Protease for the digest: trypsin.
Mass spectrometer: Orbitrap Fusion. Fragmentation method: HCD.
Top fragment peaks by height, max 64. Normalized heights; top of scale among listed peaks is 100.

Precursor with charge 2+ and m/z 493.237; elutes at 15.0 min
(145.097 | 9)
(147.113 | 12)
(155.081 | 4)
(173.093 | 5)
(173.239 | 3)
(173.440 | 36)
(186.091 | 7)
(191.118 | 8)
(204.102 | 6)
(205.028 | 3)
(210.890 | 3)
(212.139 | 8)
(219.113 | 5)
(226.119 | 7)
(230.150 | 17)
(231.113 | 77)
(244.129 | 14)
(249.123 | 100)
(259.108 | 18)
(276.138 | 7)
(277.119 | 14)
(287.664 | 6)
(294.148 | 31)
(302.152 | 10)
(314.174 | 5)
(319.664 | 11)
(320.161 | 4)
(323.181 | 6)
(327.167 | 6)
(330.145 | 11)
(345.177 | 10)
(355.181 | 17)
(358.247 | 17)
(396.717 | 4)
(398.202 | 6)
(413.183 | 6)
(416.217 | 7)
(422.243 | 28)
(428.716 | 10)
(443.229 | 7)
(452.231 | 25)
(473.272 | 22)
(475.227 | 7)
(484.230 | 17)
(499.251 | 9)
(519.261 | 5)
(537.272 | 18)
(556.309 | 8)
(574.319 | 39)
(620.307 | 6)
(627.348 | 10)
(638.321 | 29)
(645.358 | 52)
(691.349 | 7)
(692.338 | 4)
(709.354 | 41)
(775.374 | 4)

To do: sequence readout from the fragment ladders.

Given a precursor m/z of 493.237 and a charge of 2+, the neutral mass equals 984.459 Da.

The y ions, taken from the C-terminus, build up from water plus a proton (19.018):
y1 147.113: +128.095 = K
y2 294.148: +147.035 = M(+15.99)
y3 422.243: +128.095 = K
y4 537.272: +115.029 = D
y5 638.321: +101.049 = T
y6 709.354: +71.033 = A
The gap from the last y ion to the whole peptide (MH+) is 276.11, which corresponds to a mass that would fit E + F

Putting the steps together: [gap 276.11]ATDKM[Oxidation]K. This is not a full sequence.

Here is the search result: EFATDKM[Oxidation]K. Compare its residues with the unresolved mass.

276.11 = EF (calculated 276.111)
Its calculated mass is 984.459 Da, and the precursor gives 984.459.

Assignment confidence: 0.99
Marked peaks:
m/z 147.113: y1
m/z 294.148: y2
m/z 422.243: y3
m/z 537.272: y4
m/z 638.321: y5
m/z 319.664: y5^2+
m/z 709.354: y6
m/z 355.181: y6^2+
m/z 428.716: y7^2+
m/z 277.119: b2
m/z 230.150: y2-CH4SO
m/z 276.138: y2-H2O
m/z 358.247: y3-CH4SO
m/z 473.272: y4-CH4SO
m/z 519.261: y4-H2O
m/z 574.319: y5-CH4SO
m/z 620.307: y5-H2O
m/z 287.664: y5-CH4SO^2+
m/z 645.358: y6-CH4SO
m/z 691.349: y6-H2O
m/z 323.181: y6-CH4SO^2+
m/z 396.717: y7-CH4SO^2+
m/z 259.108: b2-H2O
m/z 330.145: b3-H2O
m/z 249.123: a2
m/z 320.161: a3
m/z 484.230: p-H2O^2+
m/z 145.097: int(AT-CO)
m/z 155.081: int(AT-H2O)
m/z 173.093: int(AT)
m/z 191.118: int(FA-CO)
m/z 219.113: int(FA)
m/z 244.129: int(DK)
m/z 327.167: int(TDK-H2O)
m/z 345.177: int(TDK)
m/z 416.217: int(ATDK)